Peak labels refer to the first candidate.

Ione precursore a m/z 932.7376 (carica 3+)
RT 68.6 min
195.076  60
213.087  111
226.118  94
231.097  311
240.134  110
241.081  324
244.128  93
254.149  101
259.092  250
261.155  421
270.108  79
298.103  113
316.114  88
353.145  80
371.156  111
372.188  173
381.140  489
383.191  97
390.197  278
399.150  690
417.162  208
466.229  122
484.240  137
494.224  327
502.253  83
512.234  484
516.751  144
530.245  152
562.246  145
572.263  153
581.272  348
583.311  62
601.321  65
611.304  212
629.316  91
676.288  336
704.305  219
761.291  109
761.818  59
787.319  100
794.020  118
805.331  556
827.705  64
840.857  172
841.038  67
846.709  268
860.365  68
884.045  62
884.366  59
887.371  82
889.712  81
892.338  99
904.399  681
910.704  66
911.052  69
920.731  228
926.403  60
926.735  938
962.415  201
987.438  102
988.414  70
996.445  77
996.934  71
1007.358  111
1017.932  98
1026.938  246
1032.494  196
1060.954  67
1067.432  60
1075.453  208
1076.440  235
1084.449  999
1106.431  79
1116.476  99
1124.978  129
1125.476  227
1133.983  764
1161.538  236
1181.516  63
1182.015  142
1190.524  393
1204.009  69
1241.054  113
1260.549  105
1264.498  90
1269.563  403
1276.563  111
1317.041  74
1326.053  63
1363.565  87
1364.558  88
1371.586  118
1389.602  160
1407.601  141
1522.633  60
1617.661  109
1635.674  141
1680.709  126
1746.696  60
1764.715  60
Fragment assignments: y2 at 261.155, y3 at 390.197, y5 at 562.246, y6 at 676.288, y7 at 805.331, y8 at 904.399, y9 at 1032.494, y9^2 at 516.751, y10 at 1161.538, y10^2 at 581.272, y11 at 1276.563, y12 at 1407.601, y12^2 at 704.305, y13 at 1522.633, y13^2 at 761.818, y15 at 1680.709, y15^2 at 840.857, y17^2 at 962.415, y18^2 at 1026.938, y19^2 at 1084.449, y20^2 at 1133.983, y21^2 at 1190.524, y22^2 at 1241.054, y22^3 at 827.705, y23^2 at 1269.563, y23^3 at 846.709, b2 at 259.092, b3 at 316.114, b4 at 417.162, b5 at 530.245, b6 at 629.316, b9 at 988.414, b13 at 1389.602, b15 at 1635.674, b16 at 1764.715, b18^2 at 996.445, b19^2 at 1060.954, b22^2 at 1204.009, y2-NH3 at 244.128, y3-H2O at 372.188, y7-H2O at 787.319, y8-NH3 at 887.371, y10-H2O^2 at 572.263, y18-H2O^2 at 1017.932, y19-H2O^2 at 1075.453, y20-H2O^2 at 1124.978, y20-NH3^2 at 1125.476, y21-H2O^2 at 1181.516, y21-NH3^2 at 1182.015, y23-H2O^2 at 1260.549, b2-H2O at 241.081, b3-H2O at 298.103, b4-H2O at 399.150, b5-H2O at 512.234, b6-H2O at 611.304, b13-H2O at 1371.586, b15-H2O at 1617.661, b16-H2O at 1746.696, b18-H2O^2 at 987.438, b24-NH3^2 at 1317.041, a2 at 231.097, a5 at 502.253, a6 at 601.321, prec-H2O^3 at 926.735
Best candidate: EEGTLVDEDKGTDMDEKVENGDENK
Conf.: high, 99%
Lower-ranked matches: none
PTMs: none | Theoretical neutral mass: 2795.1927 Da | Mass error: -0.6 ppm | Bond coverage: 20 of 24 | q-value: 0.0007 | Residues the ladder does not order: G11-T12, G21-D22, N24-K25

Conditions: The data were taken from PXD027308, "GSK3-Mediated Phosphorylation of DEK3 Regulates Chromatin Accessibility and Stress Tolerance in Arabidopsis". The sample derives from Arabidopsis thaliana. Experimental condition: material: seedling nuclei; time: 10 days old; genotype: DEK3-GFP wild type; treatment: GFP immunoprecipitation; extract: anti-GFP pull-down of cross-linked nuclear extract. Digestion enzyme: trypsin. MS2 spectra: HCD, acquired on Q Exactive.